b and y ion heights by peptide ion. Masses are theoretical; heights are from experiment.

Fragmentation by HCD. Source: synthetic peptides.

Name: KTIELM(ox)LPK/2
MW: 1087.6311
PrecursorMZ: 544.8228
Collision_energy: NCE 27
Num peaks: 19
147.113 6 y1
230.150 14 b2
244.166 44 y2
343.234 5 b3
357.250 8 y3
366.702 3 b6(2+)
423.244 1 b7(2+)
430.252 1 y7(2+)
471.770 2 b8(2+)
472.277 5 b4
480.775 2 y8(2+)
585.361 4 b5
617.369 19 y5
732.396 7 b6
746.412 36 y6
845.480 25 b7
859.496 71 y7
942.533 13 b8
960.543 100 y8

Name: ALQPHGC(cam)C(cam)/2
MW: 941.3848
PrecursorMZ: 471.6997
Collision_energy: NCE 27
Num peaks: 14
179.048 21 y1
185.128 38 b2
313.187 8 b3
339.079 4 y2
379.639 7 y6(2+)
396.101 6 y3
436.181 7 y7(2+)
533.159 34 y4
547.299 2 b5
604.320 2 b6
630.212 100 y5
758.271 32 y6
764.351 5 b7
871.355 4 y7

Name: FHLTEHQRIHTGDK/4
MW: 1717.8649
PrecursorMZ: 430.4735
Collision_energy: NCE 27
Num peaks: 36
147.113 19 y1
210.608 2 y4(2+)
262.140 4 y2
279.138 2 y5(2+)
285.135 77 b2
318.842 1 y8(3+)
319.161 9 y3
350.514 2 b8(3+)
364.528 18 y9(3+)
383.188 5 b6(2+)
398.219 12 b3
407.543 4 y10(3+)
413.730 6 y7(2+)
420.209 19 y4
433.895 5 b10(3+)
441.225 23 y11(3+)
447.217 1 b7(2+)
467.578 5 b11(3+)
477.759 31 y8(2+)
478.920 100 y12(3+)
486.585 2 b12(3+)
499.266 4 b4
524.606 75 y13(3+)
524.927 80 b13(3+)
525.267 54 b8(2+)
546.289 24 y9(2+)
557.268 4 y5
581.809 3 b9(2+)
610.810 23 y10(2+)
628.309 6 b5
650.339 4 b10(2+)
661.334 42 y11(2+)
670.352 1 y6
700.863 1 b11(2+)
717.876 7 y12(2+)
954.512 1 y8

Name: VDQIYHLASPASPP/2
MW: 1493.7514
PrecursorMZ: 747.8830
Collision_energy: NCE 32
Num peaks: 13
116.071 9 y1
213.123 100 y2
300.155 5 y3
343.161 4 b3
456.245 2 b4
468.245 2 y5
619.309 2 b5
756.367 12 b6
869.452 14 b7
940.489 13 b8
1027.521 14 b9
1195.611 4 b11
1282.643 7 b12

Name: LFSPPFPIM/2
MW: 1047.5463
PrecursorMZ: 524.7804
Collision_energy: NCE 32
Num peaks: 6
150.058 100 y1
261.160 12 b2
263.142 27 y2
348.192 21 b3
786.419 79 b7
899.503 13 b8

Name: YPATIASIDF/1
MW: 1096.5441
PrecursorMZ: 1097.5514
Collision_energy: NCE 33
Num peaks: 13
166.086 2 y1
261.123 42 b2
281.113 17 y2
332.160 42 b3
394.197 4 y3
433.208 100 b4
546.292 38 b5
552.266 3 y5
617.329 38 b6
704.361 24 b7
817.445 6 b8
932.472 20 b9
934.488 4 y9

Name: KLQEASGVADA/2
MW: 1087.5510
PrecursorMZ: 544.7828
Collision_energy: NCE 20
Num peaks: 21
205.082 100 y2
242.186 4 b2
276.119 48 y3
357.693 3 b7(2+)
370.245 14 b3
375.187 2 y4
407.227 40 b8(2+)
432.209 7 y5
442.745 30 b9(2+)
499.287 10 b4
500.259 59 b10(2+)
519.241 10 y6
570.325 19 b5
590.278 4 y7
657.357 14 b6
714.378 26 b7
719.321 4 y8
813.446 74 b8
847.379 2 y9
884.484 72 b9
999.511 10 b10

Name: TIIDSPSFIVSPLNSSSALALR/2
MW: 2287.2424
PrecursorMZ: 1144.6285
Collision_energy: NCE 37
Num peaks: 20
175.119 33 y1
215.139 47 b2
288.203 10 y2
328.223 4 b3
359.240 16 y3
443.250 8 b4
472.324 8 y4
543.361 5 y5
717.425 10 y7
804.457 13 y8
861.435 4 b8
918.500 13 y9
1031.584 6 y10
1128.637 94 y11
1215.669 100 y12
1314.738 83 y13
1427.822 38 y14
1574.890 12 y15
1661.922 8 y16
1758.975 22 y17

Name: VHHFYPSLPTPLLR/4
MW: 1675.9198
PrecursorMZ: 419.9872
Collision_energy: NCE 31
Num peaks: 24
175.119 15 y1
187.600 1 b3(2+)
237.135 5 b2
249.674 24 y4(2+)
261.131 1 b6(3+)
261.135 1 b4(2+)
288.203 14 y2
342.666 5 b5(2+)
348.724 1 y6(2+)
374.194 20 b3
391.193 4 b6(2+)
401.287 23 y3
434.709 10 b7(2+)
491.251 15 b8(2+)
498.340 100 y4
521.262 14 b4
539.777 1 b9(2+)
590.301 1 b10(2+)
599.388 4 y5
684.325 18 b5
696.440 4 y6
781.378 1 b6
868.410 9 b7
981.494 5 b8